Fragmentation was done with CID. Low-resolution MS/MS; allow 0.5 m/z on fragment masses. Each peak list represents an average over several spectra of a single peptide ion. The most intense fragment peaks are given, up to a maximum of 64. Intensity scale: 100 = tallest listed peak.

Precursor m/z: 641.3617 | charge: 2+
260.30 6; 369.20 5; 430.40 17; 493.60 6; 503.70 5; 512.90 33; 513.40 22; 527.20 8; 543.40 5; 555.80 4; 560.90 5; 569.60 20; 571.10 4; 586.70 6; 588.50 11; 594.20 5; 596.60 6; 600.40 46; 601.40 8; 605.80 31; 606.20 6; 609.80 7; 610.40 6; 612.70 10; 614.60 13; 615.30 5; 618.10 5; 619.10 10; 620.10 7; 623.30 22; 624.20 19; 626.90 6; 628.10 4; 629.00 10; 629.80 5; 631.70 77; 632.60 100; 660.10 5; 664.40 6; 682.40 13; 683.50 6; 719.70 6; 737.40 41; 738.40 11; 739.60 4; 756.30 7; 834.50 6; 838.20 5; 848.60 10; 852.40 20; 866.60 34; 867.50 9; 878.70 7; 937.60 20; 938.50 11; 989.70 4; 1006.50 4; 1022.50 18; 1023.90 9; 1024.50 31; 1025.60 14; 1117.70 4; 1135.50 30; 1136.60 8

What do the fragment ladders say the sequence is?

The precursor has m/z 641.3617 and charge 2+, which gives a neutral mass of 1280.709 Da.

y series read C-terminus first; origin at water plus a proton (19.018):
y2 260.30: +241.28 = a gap (could be K/Q + L/I, in either order)
y4 430.40: +170.10 = a gap (could be A + V, or G + L/I, in either order)
y5 543.40: +113.00 = L/I
y6 600.40: +57.00 = G
y7 737.40: +137.00 = H
y8 866.60: +129.20 = E
y9 937.60: +71.00 = A
y10 1024.50: +86.90 = S
Last y ion to whole peptide (MH+): 257.22 = a gap (could be A + W, or E + K/Q, or R + T, in either order)

b series, read from the N-terminus, starting from a proton (1.007):
b 682.40: +681.39 = a gap of unknown composition
b 852.40: +170.00 = a gap (could be A + V, or G + L/I, in either order)
b 1022.50: +170.10 = a gap (could be A + V, or G + L/I, in either order)
b 1135.50: +113.00 = L/I
From the final b ion to the whole peptide (MH+ minus water): 128.21 = K/Q

Combined: [257.22 Da]SAEHGL[170.10 Da]L(K/Q). These steps give only the mass of each gap. Leu and Ile weigh the same, so both are written L.

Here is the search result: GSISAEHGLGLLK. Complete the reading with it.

- GSI: calculated 257.138, observed 257.22
- GL: calculated 170.106, observed 170.10
The peptide's calculated mass is 1280.709 Da.

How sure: 0.99
Peaks accounted for: 260.30 [y2], 430.40 [y4], 543.40 [y5], 600.40 [y6], 737.40 [y7], 369.20 [y7^2+], 866.60 [y8], 937.60 [y9], 1024.50 [y10], 512.90 [y10^2+], 569.60 [y11^2+], 612.70 [y12^2+], 682.40 [b7], 852.40 [b9], 1022.50 [b11], 1135.50 [b12], 848.60 [y8-H2O], 1006.50 [y10-H2O], 527.20 [b6-H2O], 664.40 [b7-H2O], 834.50 [b9-H2O], 1117.70 [b12-H2O], 632.60 [p-H2O^2+], 601.40 [y6 isotope], 683.50 [b7 isotope], 738.40 [y7 isotope], 867.50 [y8 isotope], 938.50 [y9 isotope], 1025.60 [y10 isotope], 1136.60 [b12 isotope]